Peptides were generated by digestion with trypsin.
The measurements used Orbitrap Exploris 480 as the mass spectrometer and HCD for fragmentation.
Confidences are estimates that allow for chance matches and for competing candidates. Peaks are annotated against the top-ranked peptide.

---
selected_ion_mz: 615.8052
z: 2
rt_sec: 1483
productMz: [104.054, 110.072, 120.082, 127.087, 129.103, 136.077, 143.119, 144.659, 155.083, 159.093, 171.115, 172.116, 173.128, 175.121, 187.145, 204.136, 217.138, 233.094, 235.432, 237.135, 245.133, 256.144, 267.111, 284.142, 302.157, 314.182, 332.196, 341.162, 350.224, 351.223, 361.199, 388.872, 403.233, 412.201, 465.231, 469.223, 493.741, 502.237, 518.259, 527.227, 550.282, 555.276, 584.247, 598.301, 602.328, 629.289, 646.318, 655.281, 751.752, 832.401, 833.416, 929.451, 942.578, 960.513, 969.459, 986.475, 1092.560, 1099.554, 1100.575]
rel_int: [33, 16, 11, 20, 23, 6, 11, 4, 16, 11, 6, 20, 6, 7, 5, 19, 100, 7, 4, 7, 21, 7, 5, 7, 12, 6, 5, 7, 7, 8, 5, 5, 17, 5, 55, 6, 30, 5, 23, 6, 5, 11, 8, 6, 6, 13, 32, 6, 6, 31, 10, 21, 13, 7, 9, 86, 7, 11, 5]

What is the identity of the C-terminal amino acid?
Lysine, i.e. K.

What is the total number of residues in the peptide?
Its length is 11 residues.

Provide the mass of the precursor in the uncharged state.
Evaluating 2 × (m/z − 1.00728) gives 1229.596 Da.

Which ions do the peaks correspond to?
104.054 → imm M
127.087 → int(GP-CO)
129.103 → y1-H2O
143.119 → int(LG-CO)
155.083 → int(GP)
159.093 → imm W
171.115 → int(LG)
204.136 → y2
217.138 → a2
245.133 → b2
284.142 → b3-H2O
302.157 → b3
314.182 → y3-H2O
332.196 → y3
341.162 → int(GPW)
403.233 → y4
412.201 → int(PWQ)
465.231 → y8++
469.223 → int(GPWQ)
493.741 → y9++
518.259 → y5
527.227 → int(PWQD)
550.282 → y10++
629.289 → y6-NH3
646.318 → y6
832.401 → y7
929.451 → y8
969.459 → y9-NH3
986.475 → y9
1099.554 → y10

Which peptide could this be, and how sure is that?
MLGPWQDAQGK
Probability: 0.99
Next best: none close

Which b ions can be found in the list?
b2 and b3.

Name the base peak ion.
m/z: 217.138 | Ion: a2 | Description: the first 2 residues (ML), charge 1+, minus CO

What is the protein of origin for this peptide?
Riboflavin synthase (C3Y92_18085, A0A4P6HP47, Solidesulfovibrio carbinolicus), residues 192 to 202.